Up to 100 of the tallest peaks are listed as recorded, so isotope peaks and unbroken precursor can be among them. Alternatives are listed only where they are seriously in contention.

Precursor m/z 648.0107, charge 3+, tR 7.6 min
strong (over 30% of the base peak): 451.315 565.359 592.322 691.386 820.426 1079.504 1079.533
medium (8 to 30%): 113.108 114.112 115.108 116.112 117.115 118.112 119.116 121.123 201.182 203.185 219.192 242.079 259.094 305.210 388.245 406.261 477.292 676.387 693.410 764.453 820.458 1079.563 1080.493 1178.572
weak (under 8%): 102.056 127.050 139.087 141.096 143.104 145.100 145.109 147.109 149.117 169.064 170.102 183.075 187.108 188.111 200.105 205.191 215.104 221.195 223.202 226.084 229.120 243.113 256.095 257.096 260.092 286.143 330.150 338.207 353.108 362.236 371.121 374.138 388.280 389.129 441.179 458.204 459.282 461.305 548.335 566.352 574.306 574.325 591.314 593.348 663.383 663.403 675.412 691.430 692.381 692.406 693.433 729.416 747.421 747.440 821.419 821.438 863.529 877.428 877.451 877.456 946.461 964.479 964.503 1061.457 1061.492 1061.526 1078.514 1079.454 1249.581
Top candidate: (+304.21)-TADVEGSDVAQNK(+304.21) 99%
Calculated monoisotopic mass: 1941.0265 Da; Mass error: -8.3 ppm; Cleavages seen: 12 of 12; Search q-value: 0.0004; Residues whose order the peaks leave open: none
Peak assignments: y1 at 451.32, y2 at 565.36, y3 at 693.41, y4 at 764.45, y5 at 863.53, b1 at 406.26, b2 at 477.29, b3 at 592.32, b4 at 691.39, b5 at 820.43, b6 at 877.46, b7 at 964.48, b8 at 1079.50, b9 at 1178.57, y2-17 at 548.34, y3-17 at 676.39, y4-17 at 747.42, b2-18 at 459.28, b3-18 at 574.31, b7-18 at 946.46, b8-18 at 1061.49, internal-EGSD at 389.13, imm(E) at 102.06, intact tag at 305.21, tag reporter at 113.11, tag reporter at 114.11, tag reporter at 115.11, tag reporter at 116.11, tag reporter at 117.12, tag reporter at 118.11, tag reporter at 119.12, tag reporter at 121.12

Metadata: Organism of origin: Arachis hypogaea. Proteins were subjected to digestion with trypsin. The peptides were measured on TripleTOF 5600.